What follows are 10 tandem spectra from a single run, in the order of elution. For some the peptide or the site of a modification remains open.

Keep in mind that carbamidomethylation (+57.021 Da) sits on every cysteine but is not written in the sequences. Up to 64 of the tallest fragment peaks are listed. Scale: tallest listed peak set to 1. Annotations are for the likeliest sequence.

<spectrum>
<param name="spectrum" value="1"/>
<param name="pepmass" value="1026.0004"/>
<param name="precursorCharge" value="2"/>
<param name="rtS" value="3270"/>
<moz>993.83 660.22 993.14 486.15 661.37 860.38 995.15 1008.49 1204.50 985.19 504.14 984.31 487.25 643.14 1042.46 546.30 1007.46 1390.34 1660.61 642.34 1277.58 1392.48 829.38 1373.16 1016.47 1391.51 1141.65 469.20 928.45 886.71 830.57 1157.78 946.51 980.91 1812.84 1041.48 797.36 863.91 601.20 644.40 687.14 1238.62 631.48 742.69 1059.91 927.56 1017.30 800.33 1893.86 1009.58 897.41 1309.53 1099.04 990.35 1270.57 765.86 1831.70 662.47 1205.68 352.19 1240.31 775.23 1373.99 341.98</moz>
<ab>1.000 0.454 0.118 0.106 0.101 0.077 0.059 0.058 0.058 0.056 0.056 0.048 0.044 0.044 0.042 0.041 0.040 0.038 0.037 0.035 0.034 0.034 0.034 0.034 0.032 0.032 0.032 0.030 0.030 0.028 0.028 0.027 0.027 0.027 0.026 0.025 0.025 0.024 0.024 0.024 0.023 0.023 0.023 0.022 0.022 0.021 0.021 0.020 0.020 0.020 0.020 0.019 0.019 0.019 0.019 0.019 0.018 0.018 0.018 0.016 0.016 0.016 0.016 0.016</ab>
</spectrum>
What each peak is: y(5) 546.30, y(6) +N 660.22, y(7) +D 775.23, b(10) 1204.50, y(6)-18 642.34, y(8)-17 829.38, y(9)-18 927.56, y(9)-17 928.45, y(10)-18 1041.48, y(10)-17 1042.46, b(7)-18 860.38, precursor-18^2+ 1016.47, y(6) 13C 661.37, b(10) 13C 1205.68
Top candidate: M[Oxidation]IQEQTMLNVADNSGARR via the M+1 peak - low, 50% / MIQEQTM[Oxidation]LNVADNSGARR via the M+1 peak - very low, 35%
Localization is not certain.
Species: Escherichia coli; Precursor neutral mass: 2049.986 Da (M+1 peak)

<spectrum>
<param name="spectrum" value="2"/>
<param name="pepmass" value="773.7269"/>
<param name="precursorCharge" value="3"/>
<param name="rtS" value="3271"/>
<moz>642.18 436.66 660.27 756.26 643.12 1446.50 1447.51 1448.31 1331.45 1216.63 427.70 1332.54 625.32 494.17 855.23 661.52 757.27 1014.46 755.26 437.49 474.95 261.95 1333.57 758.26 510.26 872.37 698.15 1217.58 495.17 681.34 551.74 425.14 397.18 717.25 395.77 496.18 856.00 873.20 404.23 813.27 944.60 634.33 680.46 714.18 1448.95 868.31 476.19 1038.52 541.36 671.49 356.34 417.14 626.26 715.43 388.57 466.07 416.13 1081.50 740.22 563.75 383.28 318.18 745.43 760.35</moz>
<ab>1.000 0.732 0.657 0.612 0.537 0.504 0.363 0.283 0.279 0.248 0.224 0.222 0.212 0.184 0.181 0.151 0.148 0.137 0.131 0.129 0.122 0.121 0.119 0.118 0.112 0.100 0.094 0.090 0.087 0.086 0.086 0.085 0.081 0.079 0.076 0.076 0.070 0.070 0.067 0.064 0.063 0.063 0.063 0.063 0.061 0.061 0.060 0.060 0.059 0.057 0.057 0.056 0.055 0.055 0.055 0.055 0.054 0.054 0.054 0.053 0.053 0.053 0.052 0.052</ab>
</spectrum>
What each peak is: y(2) +SR 261.95, y(8) 872.37, y(8)^2+ 436.66, y(9)^2+ +D 494.17, b(10) 1014.46, b(13) +SDD 1331.45, b(14) +D 1446.50, y(8)-17 855.23, b(7)-17 714.18, y(10)^2+ or b(11)^2+ 551.74, y(8) 13C 873.20, b(13) 13C 1332.54, b(14) 13C 1447.51
Top candidate: AYSGVRPLVASDDDPSGRNVSR via the M+1 peak - high, 90%
Monoisotopic mass: 2317.1411 Da; Species: Escherichia coli; Precursor neutral mass: 2318.159 Da (M+1 peak)

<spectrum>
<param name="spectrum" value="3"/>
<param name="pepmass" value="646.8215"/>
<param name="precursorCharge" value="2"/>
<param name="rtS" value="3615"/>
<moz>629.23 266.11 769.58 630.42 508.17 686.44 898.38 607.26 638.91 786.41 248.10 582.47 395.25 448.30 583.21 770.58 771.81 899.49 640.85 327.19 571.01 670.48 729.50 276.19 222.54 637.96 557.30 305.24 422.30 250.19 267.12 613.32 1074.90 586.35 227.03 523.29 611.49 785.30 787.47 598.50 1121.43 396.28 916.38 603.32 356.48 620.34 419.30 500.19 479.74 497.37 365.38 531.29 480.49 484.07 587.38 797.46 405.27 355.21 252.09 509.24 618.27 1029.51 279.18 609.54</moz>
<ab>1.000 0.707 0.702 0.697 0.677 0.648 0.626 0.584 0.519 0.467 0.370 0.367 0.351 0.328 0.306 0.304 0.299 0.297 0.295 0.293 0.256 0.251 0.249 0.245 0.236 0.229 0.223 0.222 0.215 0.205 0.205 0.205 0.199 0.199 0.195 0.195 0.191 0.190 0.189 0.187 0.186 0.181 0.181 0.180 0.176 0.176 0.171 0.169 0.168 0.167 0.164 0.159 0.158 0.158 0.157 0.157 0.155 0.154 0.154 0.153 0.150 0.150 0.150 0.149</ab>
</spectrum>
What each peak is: y(3) +MSK 365.38, y(4) +G 422.30, y(5) +T 523.29, y(6) +Y 686.44, y(7) +V 785.30, y(8) +L 898.38, y(10)^2+ +HE 583.21, y(11)^2+ +G 611.49, b(3) +AGH 266.11, b(4) +E 395.25, b(5) +L 508.17, b(6) +V 607.26, b(3)-18 248.10, precursor-18^2+ 637.96, b(5) 13C 509.24, y(8) 13C 899.49
Top candidate: AGHELVYTGMSK - very high, 99%
Monoisotopic mass: 1291.6231 Da; Species: Escherichia coli; Precursor neutral mass: 1291.628 Da

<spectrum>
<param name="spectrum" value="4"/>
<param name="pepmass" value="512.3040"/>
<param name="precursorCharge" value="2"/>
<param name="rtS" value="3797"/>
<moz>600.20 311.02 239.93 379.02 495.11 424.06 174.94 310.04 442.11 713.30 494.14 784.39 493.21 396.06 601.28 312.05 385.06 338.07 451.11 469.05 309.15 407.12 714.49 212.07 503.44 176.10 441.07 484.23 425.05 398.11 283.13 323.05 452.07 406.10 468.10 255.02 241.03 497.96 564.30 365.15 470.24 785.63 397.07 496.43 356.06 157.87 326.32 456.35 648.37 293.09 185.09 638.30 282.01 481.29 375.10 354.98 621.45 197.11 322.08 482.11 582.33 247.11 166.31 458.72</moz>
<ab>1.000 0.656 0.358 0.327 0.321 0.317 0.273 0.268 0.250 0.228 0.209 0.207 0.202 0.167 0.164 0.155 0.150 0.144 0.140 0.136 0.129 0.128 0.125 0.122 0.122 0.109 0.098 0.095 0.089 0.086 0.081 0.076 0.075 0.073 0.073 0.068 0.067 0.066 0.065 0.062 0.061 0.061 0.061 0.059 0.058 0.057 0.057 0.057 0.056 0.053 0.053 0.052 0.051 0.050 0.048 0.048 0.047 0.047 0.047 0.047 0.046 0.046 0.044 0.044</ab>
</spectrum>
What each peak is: y(1) +R 174.94, y(3) +PI 385.06, y(4) +G 442.11, y(6) +SA 600.20, y(7) +I 713.30, y(8) +A 784.39, b(2) +[Delta:H(2)C(2)]-VN 239.93, b(3) +A 311.02, b(4) +I 424.06, y(1)-17 157.87, b(3)-18 293.09, b(4)-18 406.10, b(4)-17 407.12, b(5)-18 493.21, b(5)-17 494.14, a(2) 212.07, a(3) 283.13, a(4) 396.06, precursor-18^2+ 503.44, b(4) 13C 425.05, y(6) 13C 601.28, y(7) 13C 714.49
Top candidate: [Delta:H(2)C(2)]-VNAISAGPIR - high, 85%
Monoisotopic mass: 1022.5873 Da; Species: Escherichia coli; Precursor neutral mass: 1022.593 Da

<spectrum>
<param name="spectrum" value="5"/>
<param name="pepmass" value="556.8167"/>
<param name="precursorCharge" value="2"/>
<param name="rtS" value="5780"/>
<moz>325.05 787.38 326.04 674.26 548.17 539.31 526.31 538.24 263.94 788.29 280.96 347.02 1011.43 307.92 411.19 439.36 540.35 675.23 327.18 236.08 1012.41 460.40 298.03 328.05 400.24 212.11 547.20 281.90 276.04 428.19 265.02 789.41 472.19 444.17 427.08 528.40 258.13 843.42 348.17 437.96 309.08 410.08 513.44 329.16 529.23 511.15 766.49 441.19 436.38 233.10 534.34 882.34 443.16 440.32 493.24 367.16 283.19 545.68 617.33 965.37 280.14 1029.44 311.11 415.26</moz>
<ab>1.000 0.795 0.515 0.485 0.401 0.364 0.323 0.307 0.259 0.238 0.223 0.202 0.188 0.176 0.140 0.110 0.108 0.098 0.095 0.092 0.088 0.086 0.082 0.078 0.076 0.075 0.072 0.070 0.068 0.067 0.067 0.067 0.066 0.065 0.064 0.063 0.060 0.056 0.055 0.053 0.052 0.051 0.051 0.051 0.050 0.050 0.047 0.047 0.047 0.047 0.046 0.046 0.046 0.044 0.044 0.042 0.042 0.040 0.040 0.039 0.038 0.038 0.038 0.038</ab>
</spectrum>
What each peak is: y(2) +EK 276.04, y(3) +A 347.02, y(4) +I 460.40, y(6) +DV 674.26, y(7) +I 787.38, y(9) +Q[Ammonia-loss]L 1011.43, b(4) 439.36, b(7) +DVI 766.49, y(2)-18 258.13, y(4)-17 443.16, y(8)-18 882.34, b(3)-18 307.92, a(3) 298.03, a(4) 411.19, precursor-18^2+ 548.17, b(4) 13C 440.32, y(6) 13C 675.23, y(7) 13C 788.29, y(9) 13C 1012.41
Top candidate: TQ[Ammonia-loss]LIDVIAEK - moderate, 70%
Precursor neutral mass: 1111.619 Da

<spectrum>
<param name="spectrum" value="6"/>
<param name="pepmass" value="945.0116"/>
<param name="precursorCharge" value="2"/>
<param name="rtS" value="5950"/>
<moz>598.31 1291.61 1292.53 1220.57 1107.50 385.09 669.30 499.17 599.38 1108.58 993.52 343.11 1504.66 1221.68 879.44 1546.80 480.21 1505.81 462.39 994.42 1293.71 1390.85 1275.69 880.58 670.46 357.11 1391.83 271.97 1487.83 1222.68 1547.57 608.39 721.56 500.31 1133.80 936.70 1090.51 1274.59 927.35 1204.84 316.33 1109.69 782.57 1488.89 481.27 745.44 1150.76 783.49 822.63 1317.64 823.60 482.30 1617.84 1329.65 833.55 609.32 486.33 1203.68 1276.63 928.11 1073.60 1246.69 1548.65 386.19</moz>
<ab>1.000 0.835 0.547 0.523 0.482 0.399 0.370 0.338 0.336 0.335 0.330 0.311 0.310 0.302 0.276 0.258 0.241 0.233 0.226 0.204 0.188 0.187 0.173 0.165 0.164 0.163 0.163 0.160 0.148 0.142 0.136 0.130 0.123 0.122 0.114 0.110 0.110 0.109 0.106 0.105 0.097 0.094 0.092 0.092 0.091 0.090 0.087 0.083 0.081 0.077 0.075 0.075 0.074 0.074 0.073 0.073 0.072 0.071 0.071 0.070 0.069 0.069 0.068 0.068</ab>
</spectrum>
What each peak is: y(3) +PVK 343.11, y(4) +H 480.21, y(5) +Q 608.39, y(6) +L 721.56, y(8) +GT 879.44, y(9) +N 993.52, y(10) +N 1107.50, y(11) +L 1220.57, y(12) +A 1291.61, y(13) +V 1390.85, y(14) +N 1504.66, y(15) +I 1617.84, b(2) +[Delta:H(2)C(2)]-NM 271.97, b(3) +I 385.09, b(4) +N 499.17, b(5) +V 598.31, b(6) +A 669.30, b(14) 1546.80, y(10)-17 1090.51, y(11)-17 1203.68, y(12)-17 1274.59, a(3) 357.11, b(3) 13C 386.19, y(4) 13C 481.27, b(4) 13C 500.31, b(5) 13C 599.38, b(6) 13C 670.46, y(8) 13C 880.58, y(9) 13C 994.42, y(10) 13C 1108.58, y(11) 13C 1221.68, y(12) 13C 1292.53, y(13) 13C 1391.83, y(14) 13C 1505.81
Top candidate: [Delta:H(2)C(2)]-NMINVALNNGTLQHPVK - high, 90%
Monoisotopic mass: 1887.9989 Da; Species: Escherichia coli; Precursor neutral mass: 1888.009 Da

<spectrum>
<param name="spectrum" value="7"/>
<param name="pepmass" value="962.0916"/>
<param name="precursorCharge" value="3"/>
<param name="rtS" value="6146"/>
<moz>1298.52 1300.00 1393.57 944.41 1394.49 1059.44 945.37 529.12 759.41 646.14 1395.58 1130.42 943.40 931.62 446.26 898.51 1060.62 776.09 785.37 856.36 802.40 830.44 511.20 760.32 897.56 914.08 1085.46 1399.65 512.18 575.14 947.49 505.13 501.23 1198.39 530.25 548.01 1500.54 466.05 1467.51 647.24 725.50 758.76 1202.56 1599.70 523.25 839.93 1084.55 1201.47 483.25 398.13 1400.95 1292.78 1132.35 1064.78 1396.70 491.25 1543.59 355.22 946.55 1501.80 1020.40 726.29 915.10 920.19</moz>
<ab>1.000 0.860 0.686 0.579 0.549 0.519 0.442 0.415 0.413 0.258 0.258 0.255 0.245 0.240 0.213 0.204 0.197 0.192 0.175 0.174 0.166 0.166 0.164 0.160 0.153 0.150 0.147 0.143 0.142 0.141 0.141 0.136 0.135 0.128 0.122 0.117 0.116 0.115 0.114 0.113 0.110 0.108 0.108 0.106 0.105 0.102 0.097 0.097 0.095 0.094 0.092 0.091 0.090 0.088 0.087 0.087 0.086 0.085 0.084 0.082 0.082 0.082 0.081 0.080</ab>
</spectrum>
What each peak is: y(4) 446.26, y(5) +E 575.14, y(6) +A 646.14, y(7) +I 759.41, y(8) +A 830.44, y(9) +N 944.41, y(10) +D 1059.44, y(11) +A 1130.42, y(12) +A 1201.47, y(13) +P 1298.52, y(14) +T 1399.65, y(15) +T 1500.54, y(16) +V 1599.70, y(21)^2+ 1085.46, b(5) 501.23, b(5)-18 483.25, b(15)-18 1467.51, y(6) 13C 647.24, y(7) 13C 760.32, y(9) 13C 945.37, y(10) 13C 1060.62
Top candidate: DALNSGSAGTEDEVTTPAADNAIAEAAER, carrying a calcium ion in place of two protons (+37.947 Da) at an undetermined site - high, 90%
Species: Escherichia coli; Precursor neutral mass: 2883.253 Da

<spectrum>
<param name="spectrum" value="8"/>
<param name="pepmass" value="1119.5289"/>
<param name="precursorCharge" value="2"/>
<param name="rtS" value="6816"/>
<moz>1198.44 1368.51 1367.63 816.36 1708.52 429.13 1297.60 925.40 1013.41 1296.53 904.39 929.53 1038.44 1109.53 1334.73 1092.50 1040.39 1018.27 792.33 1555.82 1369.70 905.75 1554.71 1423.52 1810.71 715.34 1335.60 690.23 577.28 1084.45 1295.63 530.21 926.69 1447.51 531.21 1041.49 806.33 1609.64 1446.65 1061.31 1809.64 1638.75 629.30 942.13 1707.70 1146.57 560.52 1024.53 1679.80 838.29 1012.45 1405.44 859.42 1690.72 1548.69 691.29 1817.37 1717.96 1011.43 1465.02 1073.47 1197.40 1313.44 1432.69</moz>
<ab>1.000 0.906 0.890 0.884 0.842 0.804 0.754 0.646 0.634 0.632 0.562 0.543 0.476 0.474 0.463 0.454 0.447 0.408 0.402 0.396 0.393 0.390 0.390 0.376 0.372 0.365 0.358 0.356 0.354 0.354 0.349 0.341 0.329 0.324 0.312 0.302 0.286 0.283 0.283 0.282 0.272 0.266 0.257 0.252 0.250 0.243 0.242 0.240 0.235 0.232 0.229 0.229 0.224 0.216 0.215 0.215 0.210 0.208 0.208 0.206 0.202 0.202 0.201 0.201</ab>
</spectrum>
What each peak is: y(4) 429.13, y(5) +T 530.21, y(6) +V 629.30, y(7) +Y 792.33, y(9) +GY 1012.45, y(11) +N[Deamidated]A 1198.44, y(12) +V 1297.60, y(13) +A 1368.51, y(15) +SV 1554.71, y(16)^2+ +Y 859.42, b(9) 1040.39, b(13) 1446.65, b(14) +Y 1609.64, b(15) +V 1708.52, b(16) +T 1809.64, b(15)-18 1690.72, b(9) 13C 1041.49, y(13) 13C 1369.70, y(15) 13C 1555.82, b(16) 13C 1810.71
Top candidate: DQNYYSVAVN[Deamidated]AGYYVTPNAK - very low, 35% / DQN[Deamidated]YYSVAVNAGYYVTPNAK - very low, 5%
Localization is not certain.
Precursor neutral mass: 2237.043 Da

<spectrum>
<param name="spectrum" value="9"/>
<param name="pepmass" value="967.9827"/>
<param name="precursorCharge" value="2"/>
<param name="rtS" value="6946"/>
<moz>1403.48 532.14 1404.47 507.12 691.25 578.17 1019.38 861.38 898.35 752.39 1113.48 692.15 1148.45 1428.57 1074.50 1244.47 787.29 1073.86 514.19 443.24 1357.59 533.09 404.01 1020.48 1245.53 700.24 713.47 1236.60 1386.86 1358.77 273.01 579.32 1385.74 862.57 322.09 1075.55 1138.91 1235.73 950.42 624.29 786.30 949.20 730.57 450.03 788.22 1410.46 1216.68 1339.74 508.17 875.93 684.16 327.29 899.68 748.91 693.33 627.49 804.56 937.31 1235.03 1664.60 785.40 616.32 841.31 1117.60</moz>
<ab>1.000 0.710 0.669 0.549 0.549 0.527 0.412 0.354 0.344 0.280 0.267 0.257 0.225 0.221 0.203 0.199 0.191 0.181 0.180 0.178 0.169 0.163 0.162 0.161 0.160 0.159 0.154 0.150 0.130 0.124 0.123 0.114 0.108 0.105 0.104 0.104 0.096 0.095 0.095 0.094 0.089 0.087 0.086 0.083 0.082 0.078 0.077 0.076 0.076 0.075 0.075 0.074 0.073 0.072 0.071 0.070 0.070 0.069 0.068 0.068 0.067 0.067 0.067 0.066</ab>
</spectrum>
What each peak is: y(2) +M[Oxidation]R 322.09, y(4) +GA 450.03, y(5) +G 507.12, y(6) +A 578.17, y(7) +I 691.25, y(9) +GI 861.38, y(11) +GT 1019.38, y(12) +E 1148.45, y(15) +PAS 1403.48, b(2) +[Delta:H(2)C(2)]-VF 273.01, b(3) +M 404.01, b(4) +Q 532.14, b(6) +PA 700.24, b(7) +S 787.29, b(10) +EGT 1074.50, b(12) +GI 1244.47, b(13) +I 1357.59, b(14) +A 1428.57, y(8)-18 786.30, b(4)-18 514.19, b(8)-18 898.35, b(11)-18 1113.48, b(13)-18 1339.74, b(14)-18 1410.46, y(5) 13C 508.17, b(4) 13C 533.09, y(6) 13C 579.32, y(7) 13C 692.15, b(7) 13C 788.22, y(9) 13C 862.57, y(11) 13C 1020.48, b(10) 13C 1075.55, b(12) 13C 1245.53, b(13) 13C 1358.77, y(15) 13C 1404.47
Top candidate: [Delta:H(2)C(2)]-VFMQPASEGTGIIAGGAM[Oxidation]R - high, 90%
Monoisotopic mass: 1933.9390 Da; Species: Escherichia coli; Precursor neutral mass: 1933.951 Da

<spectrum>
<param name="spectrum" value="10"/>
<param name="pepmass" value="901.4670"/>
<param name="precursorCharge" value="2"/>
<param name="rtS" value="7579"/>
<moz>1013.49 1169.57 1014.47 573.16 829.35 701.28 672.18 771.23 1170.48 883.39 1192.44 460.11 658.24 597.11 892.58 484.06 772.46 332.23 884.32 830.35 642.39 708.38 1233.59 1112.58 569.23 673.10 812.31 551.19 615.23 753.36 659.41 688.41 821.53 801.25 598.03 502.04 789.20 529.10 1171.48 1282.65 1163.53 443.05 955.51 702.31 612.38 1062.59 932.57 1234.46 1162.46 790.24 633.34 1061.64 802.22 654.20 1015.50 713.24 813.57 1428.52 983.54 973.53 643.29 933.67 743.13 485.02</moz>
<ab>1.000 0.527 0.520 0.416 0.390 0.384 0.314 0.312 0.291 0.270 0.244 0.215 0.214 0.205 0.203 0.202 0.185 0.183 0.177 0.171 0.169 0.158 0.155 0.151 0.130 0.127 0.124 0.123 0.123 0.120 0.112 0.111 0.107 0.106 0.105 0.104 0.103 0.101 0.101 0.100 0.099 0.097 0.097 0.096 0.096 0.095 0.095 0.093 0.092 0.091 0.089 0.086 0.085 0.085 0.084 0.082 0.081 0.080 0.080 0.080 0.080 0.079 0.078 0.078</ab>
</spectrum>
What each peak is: y(3) +NAK 332.23, y(4) +Q 460.11, y(5) +L 573.16, y(6) +Q 701.28, y(7) +Q 829.35, y(9) +LA 1013.49, y(10) +V 1112.58, y(11) +G 1169.57, y(12) +L 1282.65, b(8) 789.20, b(10) +LA 973.53, y(7)-17 812.31, y(8)-17 883.39, b(5)-18 502.04, b(6)-18 615.23, b(7)-18 672.18, b(8)-18 or y(15)^2+ 771.23, precursor-18^2+ 892.58, y(6) 13C 702.31, y(7) 13C 830.35, y(9) 13C 1014.47, y(11) 13C 1170.48
Top candidate: EMN[Deamidated]GSLGVLAQQLQNAK - high, 90%
Monoisotopic mass: 1800.9040 Da; Species: Escherichia coli; Precursor neutral mass: 1800.919 Da

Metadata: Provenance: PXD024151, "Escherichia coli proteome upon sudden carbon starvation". The sample was obtained from Escherichia coli. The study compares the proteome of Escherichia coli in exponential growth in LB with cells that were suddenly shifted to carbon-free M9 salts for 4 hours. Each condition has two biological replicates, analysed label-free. Conditions of this sample: material: cells. Enzyme used for proteolysis: trypsin. Which instrument and fragmentation? LTQ Orbitrap Elite and CID. Fragment m/z values are accurate only to about 0.5.